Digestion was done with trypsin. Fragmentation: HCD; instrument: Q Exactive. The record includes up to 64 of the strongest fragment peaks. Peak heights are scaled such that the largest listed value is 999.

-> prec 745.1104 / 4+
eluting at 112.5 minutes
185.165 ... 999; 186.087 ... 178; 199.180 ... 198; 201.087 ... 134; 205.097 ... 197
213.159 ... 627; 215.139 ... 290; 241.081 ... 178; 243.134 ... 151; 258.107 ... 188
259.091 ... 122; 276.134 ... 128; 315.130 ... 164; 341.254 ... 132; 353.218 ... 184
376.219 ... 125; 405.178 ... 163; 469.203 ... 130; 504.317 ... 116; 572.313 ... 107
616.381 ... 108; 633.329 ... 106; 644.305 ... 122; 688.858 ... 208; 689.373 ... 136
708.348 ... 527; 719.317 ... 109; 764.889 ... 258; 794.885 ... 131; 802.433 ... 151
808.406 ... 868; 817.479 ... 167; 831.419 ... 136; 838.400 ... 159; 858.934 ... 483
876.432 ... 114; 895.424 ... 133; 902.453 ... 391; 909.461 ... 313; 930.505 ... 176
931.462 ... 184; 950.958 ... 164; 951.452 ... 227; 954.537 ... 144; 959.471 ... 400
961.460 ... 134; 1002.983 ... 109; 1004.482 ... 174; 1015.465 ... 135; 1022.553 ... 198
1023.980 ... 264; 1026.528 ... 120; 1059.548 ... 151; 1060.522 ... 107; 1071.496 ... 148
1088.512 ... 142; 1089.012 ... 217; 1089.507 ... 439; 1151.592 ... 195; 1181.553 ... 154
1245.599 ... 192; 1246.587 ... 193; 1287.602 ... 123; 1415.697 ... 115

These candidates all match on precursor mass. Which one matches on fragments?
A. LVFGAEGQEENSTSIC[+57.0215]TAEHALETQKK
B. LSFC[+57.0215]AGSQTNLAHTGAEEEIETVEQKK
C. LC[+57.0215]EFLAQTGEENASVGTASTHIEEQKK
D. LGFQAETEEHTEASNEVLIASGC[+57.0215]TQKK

A; LVFGAEGQEENSTSIC[+57.0215]TAEHALETQKK.

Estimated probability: 0.99
Matched peaks:
m/z 185.165: a2
m/z 186.087: int. GQ
m/z 201.087: int. AE
m/z 205.097: int. FG
m/z 213.159: b2
m/z 215.139: int. LE-CO
m/z 241.081: int. EE-H2O
m/z 243.134: int. LE
m/z 258.107: int. QE
m/z 259.091: int. EE
m/z 276.134: int. FGA
m/z 315.130: int. EGQ
m/z 405.178: int. FGAE
m/z 504.317: y4
m/z 708.348: y12(2+)
m/z 764.889: y13(2+)
m/z 808.406: y14(2+)
m/z 817.479: y7
m/z 858.934: y15(2+)
m/z 902.453: y16(2+)
m/z 931.462: b9
m/z 950.958: y17-NH3(2+)
m/z 951.452: y17-NH3(2+) M+1
m/z 954.537: y8
m/z 959.471: y17(2+)
m/z 1015.465: y18-NH3(2+)
m/z 1023.980: y18(2+)
m/z 1088.512: y19(2+)
m/z 1089.012: y19(2+) M+1
m/z 1089.507: y19(2+) M+2
m/z 1245.599: y22(2+)
m/z 1415.697: y12